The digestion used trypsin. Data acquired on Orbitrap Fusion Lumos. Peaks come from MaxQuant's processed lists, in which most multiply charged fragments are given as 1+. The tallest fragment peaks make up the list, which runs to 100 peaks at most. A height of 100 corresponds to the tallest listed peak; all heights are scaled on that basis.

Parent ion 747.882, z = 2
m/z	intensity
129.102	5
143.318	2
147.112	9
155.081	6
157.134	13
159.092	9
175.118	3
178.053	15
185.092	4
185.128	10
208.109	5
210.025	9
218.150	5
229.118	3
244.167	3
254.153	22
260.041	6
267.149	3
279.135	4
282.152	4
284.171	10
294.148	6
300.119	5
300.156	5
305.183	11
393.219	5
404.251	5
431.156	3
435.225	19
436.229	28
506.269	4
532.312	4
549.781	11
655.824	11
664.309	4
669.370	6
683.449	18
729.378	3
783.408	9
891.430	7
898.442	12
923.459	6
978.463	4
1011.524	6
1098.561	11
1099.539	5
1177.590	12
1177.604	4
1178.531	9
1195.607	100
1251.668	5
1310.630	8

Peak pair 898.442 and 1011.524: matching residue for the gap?
The gap is 113.082, which matches leucine or isoleucine (L/I), residue mass 113.084.

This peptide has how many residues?
The peptide has 14 residues.

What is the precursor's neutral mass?
1493.749 Da = 2 × (m/z − 1.00728).

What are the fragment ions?
147.112 [y(1) +K]; 218.150 [y(2) +A]; 305.183 [y(3) +S]; 404.251 [y(4) +V]; 532.312 [y(5) +Q]; 669.370 [y(6) +H]; 783.408 [y(7) +N]; 898.442 [y(8) +D]; 1011.524 [y(9) +L]; 506.269 [y(9)^2]; 1098.561 [y(10) +S]; 549.781 [y(10)^2]; 1195.607 [y(11) +P]; 1310.630 [y(12) +D]; 655.824 [y(12)^2]; 185.128 [b(2) +AL]; 300.156 [b(3) +D]; 129.102 [y(1)-18]; 1177.590 [y(11)-18]; 157.134 [a(2)]; 185.092 [internal PS]; 229.118 [internal LD]; 300.119 [internal DPS]; 664.309 [internal PSLDNH]

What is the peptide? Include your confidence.
ALDPSLDNHQVSAK, probability 99%

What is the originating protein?
Pre-mRNA-processing factor 17 (Cdc40, Q9DC48), residues 138 to 151.

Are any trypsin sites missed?
None.

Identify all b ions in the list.
b2 and b3.

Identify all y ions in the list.
y1, y2, y3, y4, y5, y6, y7, y8, y9, y10, y11 and y12.